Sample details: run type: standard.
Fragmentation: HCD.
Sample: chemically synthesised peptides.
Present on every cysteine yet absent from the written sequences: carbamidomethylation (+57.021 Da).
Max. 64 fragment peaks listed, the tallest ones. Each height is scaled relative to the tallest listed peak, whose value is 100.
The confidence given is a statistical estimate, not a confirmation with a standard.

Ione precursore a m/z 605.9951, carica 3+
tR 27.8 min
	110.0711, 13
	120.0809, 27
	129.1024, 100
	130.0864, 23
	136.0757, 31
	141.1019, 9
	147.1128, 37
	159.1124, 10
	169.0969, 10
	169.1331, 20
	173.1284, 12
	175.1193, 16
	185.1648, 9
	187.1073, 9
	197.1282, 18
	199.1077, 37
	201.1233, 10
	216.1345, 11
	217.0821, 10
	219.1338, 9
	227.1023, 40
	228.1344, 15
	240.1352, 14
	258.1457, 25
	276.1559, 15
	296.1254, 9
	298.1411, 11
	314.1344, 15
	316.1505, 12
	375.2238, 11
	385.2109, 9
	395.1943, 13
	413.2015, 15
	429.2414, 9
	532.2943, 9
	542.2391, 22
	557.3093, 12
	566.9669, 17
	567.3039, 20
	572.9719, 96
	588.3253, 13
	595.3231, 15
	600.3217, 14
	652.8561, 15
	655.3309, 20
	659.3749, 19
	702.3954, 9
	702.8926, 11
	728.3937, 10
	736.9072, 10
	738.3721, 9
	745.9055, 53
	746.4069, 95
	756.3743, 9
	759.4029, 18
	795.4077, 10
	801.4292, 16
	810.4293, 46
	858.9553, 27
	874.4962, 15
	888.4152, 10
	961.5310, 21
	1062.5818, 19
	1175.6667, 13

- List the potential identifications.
  VPESVELTSKSGVQVEK
Confidence: 0.99
Runners-up: -

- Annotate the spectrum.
  y1-H2O 129.1024
y1-NH3 130.0864
y1 147.1128
internal SV-CO 159.1124
internal SV-H2O 169.0969
a2 169.1331
internal SV 187.1073
b2 197.1282
internal PE-CO 199.1077
internal SK 216.1345
internal ES 217.0821
internal PE 227.1023
internal VQ 228.1344
y2-H2O 258.1457
y2 276.1559
internal PES-H2O 296.1254
internal ESV-H2O 298.1411
internal PES 314.1344
internal ESV 316.1505
y3 375.2238
a4 385.2109
b4-H2O 395.1943
b4 413.2015
y8-NH3 2+ 429.2414
y16 3+ 572.9719
parent-NH3 3+ 600.3217
y12 2+ 652.8561
internal PESVEL 655.3309
y6 659.3749
y13 2+ 702.3954
y13 2+ M+1 702.8926
y7-H2O 728.3937
y14-H2O 2+ 736.9072
y14 2+ 745.9055
y7 746.4069
y15-H2O 2+ 801.4292
y15 2+ 810.4293
y16 2+ 858.9553
y8 874.4962
y9 961.5310
y10 1062.5818
y11 1175.6667